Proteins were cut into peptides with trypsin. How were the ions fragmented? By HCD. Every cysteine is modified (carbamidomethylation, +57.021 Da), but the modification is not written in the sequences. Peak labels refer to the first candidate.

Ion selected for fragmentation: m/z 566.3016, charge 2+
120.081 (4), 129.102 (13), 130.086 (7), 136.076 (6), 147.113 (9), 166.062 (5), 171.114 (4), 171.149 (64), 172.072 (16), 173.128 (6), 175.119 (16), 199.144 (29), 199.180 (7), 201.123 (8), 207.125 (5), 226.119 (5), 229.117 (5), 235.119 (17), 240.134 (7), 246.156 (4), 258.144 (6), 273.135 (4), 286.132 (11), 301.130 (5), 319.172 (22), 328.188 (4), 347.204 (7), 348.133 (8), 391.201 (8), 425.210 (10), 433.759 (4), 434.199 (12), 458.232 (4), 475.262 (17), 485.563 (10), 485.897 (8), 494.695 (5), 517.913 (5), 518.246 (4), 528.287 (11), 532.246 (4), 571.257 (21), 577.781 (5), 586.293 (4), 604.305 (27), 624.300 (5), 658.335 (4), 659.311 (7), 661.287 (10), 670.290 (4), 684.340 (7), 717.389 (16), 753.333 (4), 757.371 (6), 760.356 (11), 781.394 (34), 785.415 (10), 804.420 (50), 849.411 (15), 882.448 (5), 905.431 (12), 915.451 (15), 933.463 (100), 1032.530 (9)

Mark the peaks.
175.119: y1 +R
246.156: y2 +A
347.204: y3 +T
475.262: y4 +Q
604.305: y5 +E
717.389: y6 +L
804.420: y7 +S
933.463: y8 +Q[+0.9840]
1032.530: y9 +V
199.144: b2 +VV
328.188: b3 +Q[+0.9840]
458.232: y4-NH3
586.293: y5-H2O
915.451: y8-H2O
171.149: a2
173.128: int SL-CO
201.123: int SL
229.117: int VQ[+0.9840]

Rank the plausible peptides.
VVQ[+0.9840]SLEQTAR - 99%